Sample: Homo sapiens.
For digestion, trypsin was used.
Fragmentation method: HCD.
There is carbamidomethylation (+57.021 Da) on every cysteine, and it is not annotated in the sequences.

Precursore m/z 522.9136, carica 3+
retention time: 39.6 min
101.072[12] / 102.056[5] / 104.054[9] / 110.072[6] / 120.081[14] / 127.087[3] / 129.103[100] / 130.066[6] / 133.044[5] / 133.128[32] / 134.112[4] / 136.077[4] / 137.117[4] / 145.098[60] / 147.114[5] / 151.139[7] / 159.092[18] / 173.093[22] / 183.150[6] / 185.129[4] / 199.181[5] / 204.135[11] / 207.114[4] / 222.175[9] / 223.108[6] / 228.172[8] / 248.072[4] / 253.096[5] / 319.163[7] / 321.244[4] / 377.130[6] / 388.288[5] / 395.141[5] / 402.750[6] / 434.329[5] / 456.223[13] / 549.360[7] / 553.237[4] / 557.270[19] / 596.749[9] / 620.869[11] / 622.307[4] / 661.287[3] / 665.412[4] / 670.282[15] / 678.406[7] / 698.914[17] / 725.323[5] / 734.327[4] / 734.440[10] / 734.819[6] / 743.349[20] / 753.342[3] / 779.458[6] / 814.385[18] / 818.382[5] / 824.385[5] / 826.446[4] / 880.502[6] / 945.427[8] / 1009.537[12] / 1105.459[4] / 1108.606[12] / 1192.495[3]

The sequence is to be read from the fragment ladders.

The 3+ precursor at m/z 522.9136 corresponds to a neutral mass of 1565.719 Da.

Here is the y series, read from the C-terminus and starting from water plus a proton (19.018):
y1 147.114: +128.096 = K
y2 204.135: +57.021 = G
y3 319.163: +115.028 = D
y4 456.223: +137.060 = H
y5 557.270: +101.047 = T
y6 743.349: +186.079 = W
y7 814.385: +71.036 = A
y8 945.427: +131.042 = M
y9 1105.459: +160.032 = C(+57.02)
y10 1192.495: +87.036 = S
The last y ion falls 374.23 short of MH+, which corresponds to residues not identified by this step

With a proton (1.007) as the starting point, the b ladder from the N-terminus reads:
b2 228.172: +227.165 = a gap, perhaps K + V
b? 622.307: +394.135 = residues not identified by this step
b? 753.342: +131.035 = M
b? 824.385: +71.043 = A

Given the precursor mass, the b ion at 228.172 and the y ion at 1192.495 break bonds that are 147.07 apart: F

Sequence with mass gaps: [227.165 Da]FSCMAWTHDGK.

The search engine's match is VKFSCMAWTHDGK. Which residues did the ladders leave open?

The gap of 227.165 is VK, calculated 227.163.
The whole peptide comes to 1565.712 Da, against 1565.719 measured.

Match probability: 0.99
Fragment assignments:
y1-H2O	129.103
y6	743.349
y5	557.270
imm W	159.092
y7	814.385
y11++	670.282
imm F	120.081
y4	456.223
y2	204.135
y10++	596.749
imm M	104.054
b2	228.172
y8	945.427
y3	319.163
internal FSC-H2O	377.130
imm H	110.072
y1	147.114
imm C(cam)	133.044
internal FSC	395.141
b7	824.385
b5	622.307
y9	1105.459
y12++	734.327
y9++	553.237
b6	753.342
y10	1192.495
y11-H2O++	661.287